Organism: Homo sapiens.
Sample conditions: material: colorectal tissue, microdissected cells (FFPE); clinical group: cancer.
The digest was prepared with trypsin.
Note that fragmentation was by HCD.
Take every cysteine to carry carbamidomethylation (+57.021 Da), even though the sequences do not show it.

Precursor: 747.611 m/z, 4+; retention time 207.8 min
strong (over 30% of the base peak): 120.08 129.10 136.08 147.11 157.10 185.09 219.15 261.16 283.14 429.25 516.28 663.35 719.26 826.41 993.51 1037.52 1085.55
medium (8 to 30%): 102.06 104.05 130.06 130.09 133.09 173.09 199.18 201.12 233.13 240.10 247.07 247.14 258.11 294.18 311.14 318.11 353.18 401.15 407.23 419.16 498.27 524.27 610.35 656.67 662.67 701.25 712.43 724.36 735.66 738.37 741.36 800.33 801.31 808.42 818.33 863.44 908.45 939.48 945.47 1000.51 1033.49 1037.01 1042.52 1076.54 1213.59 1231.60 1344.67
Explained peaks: 147.11: y1, 261.16: y2, 429.25: y4, 516.28: y5, 663.35: y6, 826.41: y7, 939.48: y8, 863.44: y15(2+), 993.51: y17(2+), 662.67: y17(3+), 1085.55: y19(2+), 247.07: b2, 318.11: b3, 419.16: b4, 719.26: b7, 818.33: b8, 129.10: y1-18, 130.09: y1-17, 498.27: y5-18, 1076.54: y19-18(2+), 401.15: b4-18, 701.25: b7-18, 800.33: b8-18, 801.31: b8-17, 157.10: internal PS-28, 173.09: internal AT, 185.09: internal PS, 283.14: internal YF-28, 311.14: internal YF, 102.06: imm. E, 104.05: imm. M, 120.08: imm. F, 136.08: imm. Y
Match: MDATANDVPSPYEVRGFPTIYFSPANK (prob. 0.99)
Modified residues: none
Share of listed intensity explained: 69%
Neutral mass: 2986.415 Da